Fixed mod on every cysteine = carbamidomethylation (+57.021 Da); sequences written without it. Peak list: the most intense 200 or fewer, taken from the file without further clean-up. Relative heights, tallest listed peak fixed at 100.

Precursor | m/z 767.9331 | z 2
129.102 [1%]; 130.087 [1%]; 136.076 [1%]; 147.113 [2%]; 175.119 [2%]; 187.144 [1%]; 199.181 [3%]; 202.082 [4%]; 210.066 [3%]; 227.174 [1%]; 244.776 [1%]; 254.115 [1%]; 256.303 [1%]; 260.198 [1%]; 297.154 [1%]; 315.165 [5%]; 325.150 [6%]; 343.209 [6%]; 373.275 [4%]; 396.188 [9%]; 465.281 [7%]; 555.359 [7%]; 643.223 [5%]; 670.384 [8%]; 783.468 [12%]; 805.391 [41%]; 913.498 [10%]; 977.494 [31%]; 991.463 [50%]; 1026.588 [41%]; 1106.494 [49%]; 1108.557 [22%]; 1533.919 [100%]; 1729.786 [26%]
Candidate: (pyro)-QAAAALDKLDLVPAR
Confidence: confident
Calculated mass: 1533.8515 Da | Precursor mass error: +0.1 ppm | Explained intensity: 20% | From protein: Flavodoxin-like domain-containing protein (CHLRE_12g531900v5, A0A2K3D4W9) | Species: Chlamydomonas reinhardtii | Stretches of unproven order: Q1-A3, D7-K8, L11-V12, P13-A14
Fragment ions: 175.119 is y1 +R, 343.209 is y3 +PA, 555.359 is y5 +LV, 670.384 is y6 +D, 783.468 is y7 +L, 1026.588 is y9 +DK, 254.115 is b3 +(pyro)-QAA, 325.150 is b4 +A, 396.188 is b5 +A, 297.154 is a4

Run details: This sample is of Chlamydomonas reinhardtii origin. Sample details: material: cells, membrane-enriched pellet; treatment: control (UV-B blocked); time: 16 h; medium: High Salt Medium. Proteolytic enzyme: trypsin. For these measurements the instrument was Q Exactive HF.